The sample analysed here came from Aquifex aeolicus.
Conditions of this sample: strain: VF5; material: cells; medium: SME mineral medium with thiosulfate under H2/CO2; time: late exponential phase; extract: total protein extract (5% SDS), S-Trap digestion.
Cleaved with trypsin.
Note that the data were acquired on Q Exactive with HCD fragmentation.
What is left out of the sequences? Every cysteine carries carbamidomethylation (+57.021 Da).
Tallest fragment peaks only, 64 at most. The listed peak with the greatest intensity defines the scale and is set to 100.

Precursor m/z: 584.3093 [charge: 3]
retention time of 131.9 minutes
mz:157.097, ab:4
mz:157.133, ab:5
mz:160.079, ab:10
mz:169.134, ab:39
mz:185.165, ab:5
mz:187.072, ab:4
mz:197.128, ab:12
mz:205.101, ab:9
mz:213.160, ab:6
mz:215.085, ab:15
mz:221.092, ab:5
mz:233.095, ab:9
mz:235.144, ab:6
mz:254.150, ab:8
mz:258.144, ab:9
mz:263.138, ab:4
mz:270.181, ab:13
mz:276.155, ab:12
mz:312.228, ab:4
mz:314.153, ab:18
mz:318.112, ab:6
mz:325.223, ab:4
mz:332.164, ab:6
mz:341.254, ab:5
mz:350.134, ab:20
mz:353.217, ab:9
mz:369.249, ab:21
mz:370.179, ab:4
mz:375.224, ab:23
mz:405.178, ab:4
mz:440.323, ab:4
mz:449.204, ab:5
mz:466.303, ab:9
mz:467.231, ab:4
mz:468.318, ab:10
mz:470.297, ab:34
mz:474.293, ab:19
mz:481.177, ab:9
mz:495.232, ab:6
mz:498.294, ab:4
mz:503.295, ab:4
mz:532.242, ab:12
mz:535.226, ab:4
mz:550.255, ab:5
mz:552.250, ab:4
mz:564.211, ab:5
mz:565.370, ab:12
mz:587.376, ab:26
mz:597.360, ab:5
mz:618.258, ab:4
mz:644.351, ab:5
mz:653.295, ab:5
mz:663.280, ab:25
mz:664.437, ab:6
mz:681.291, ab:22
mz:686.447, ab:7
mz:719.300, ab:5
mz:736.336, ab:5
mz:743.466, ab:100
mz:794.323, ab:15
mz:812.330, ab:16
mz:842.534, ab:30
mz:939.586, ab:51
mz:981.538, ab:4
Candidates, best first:
* MTVYGEMPVGVLVVEK (very strong, 99%)
Formula: C79H131N17O23S2; Calculated monoisotopic mass: 1749.9045 Da; Precursor mass error: +0.9 ppm; Intensity explained: 86%; Backbone bonds with an ion: 13 of 15; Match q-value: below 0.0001; Protein: Succinyl-CoA ligase beta subunit (sucC1, O67330); Measured neutral mass: 1749.906 Da
Assignments:
157.097 int VG
169.134 int PV-CO
185.165 int VL-CO
187.072 int GE
197.128 int PV
205.101 a2
213.160 int VL
215.085 b2-H2O
221.092 int YG
233.095 b2
235.144 int VY-CO
254.150 int PVG
258.144 y2-H2O
263.138 int VY
270.181 int GVL
276.155 y2
312.228 int VLV
314.153 b3-H2O
318.112 int GEM
332.164 b3
350.134 int YGE
353.217 int PVGV
369.249 int VGVL
375.224 y3
449.204 int VYGE
466.303 int PVGVL
467.231 a4
470.297 y9^2
474.293 y4
481.177 int YGEM
495.232 b4
552.250 b5
565.370 int PVGVLV
587.376 y5
653.295 a6
663.280 b6-H2O
681.291 b6
686.447 y6
743.466 y7
794.323 b7-H2O
812.330 b7
842.534 y8
939.586 y9